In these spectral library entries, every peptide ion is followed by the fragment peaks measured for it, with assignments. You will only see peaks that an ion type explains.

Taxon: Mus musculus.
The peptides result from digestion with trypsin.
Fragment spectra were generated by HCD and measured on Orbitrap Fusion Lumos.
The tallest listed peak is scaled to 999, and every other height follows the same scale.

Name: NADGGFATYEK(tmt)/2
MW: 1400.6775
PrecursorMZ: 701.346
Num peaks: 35
120.081 239 F immonium
136.076 31 Y immonium
158.092 238 a2
169.061 105 b2-NH3
173.056 29 DG internal
186.087 199 b2
219.113 27 FA internal
230.077 80 DGG internal
230.170 266 whole tag
262.119 65 GGF internal
283.104 86 b3-H2O
284.088 55 b3-NH3
301.114 80 b3
333.156 29 GGFA internal
376.276 552 y1
377.146 38 DGGF internal
398.131 57 b5-NH3
411.732 33 y5-H2O++
415.158 55 b5
487.308 64 y2-H2O
505.319 564 y2
534.232 28 a6
545.200 28 b6-NH3
562.226 30 b6
668.382 791 y3
751.419 73 y4-H2O
769.429 999 y4
822.456 143 y5-H2O
840.466 875 y5
987.534 227 y6
1044.555 154 y7
1083.567 40 y8-H2O
1101.577 255 y8
1198.592 31 y9-H2O
1216.603 168 y9
Conf.: 99%

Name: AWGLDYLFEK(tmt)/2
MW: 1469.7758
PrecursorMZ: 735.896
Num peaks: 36
120.081 28 F immonium
136.076 115 Y immonium
143.118 53 GL-CO internal
159.092 125 W immonium
171.113 43 GL internal
229.118 21 LD internal
230.129 211 a2
230.170 281 whole tag
244.108 63 WG internal
249.160 34 YL-CO internal
251.103 80 DY-CO internal
258.124 228 b2
261.160 17 LF internal
277.155 31 YL internal
279.098 69 DY internal
286.140 112 GLD internal
315.145 230 b3
357.193 23 WGL internal
376.276 445 y1
392.182 58 LDY internal
400.234 18 a4
428.229 17 b4
449.204 25 GLDY internal
472.219 41 WGLD internal
487.308 49 y2-H2O
505.319 465 y2
525.247 25 b5-H2O
543.256 20 b5
634.377 19 y3-H2O
652.387 999 y3
706.321 20 b6
765.471 511 y4
928.534 349 y5
1043.561 324 y6
1156.644 46 y7
1213.666 166 y8
Conf.: 99%

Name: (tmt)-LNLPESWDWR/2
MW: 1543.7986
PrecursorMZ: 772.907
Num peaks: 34
158.092 37 y1-NH3
159.092 160 W immonium
175.119 171 y1
227.103 37 PE internal
230.170 429 whole tag
274.119 50 SW internal
296.124 26 PES-H2O internal
314.135 34 PES internal
315.259 112 a1
343.254 154 b1
344.172 84 y2-NH3
361.198 999 y2
429.303 52 a2
457.298 450 b2
459.199 35 y3-NH3
542.387 249 a3
570.382 285 b3
615.241 89 PESWD internal
731.328 21 y5-H2O
749.337 91 y5
764.396 20 p-NH3++
768.483 32 a5
796.476 126 b5
855.514 51 a6
878.378 25 y6
883.510 70 b6
958.403 23 y7-NH3
975.432 197 y7
1041.591 47 a7
1069.590 28 b7
1088.517 53 y8
1184.615 276 b8
1185.530 28 y9-NH3
1202.560 129 y9
Conf.: 99%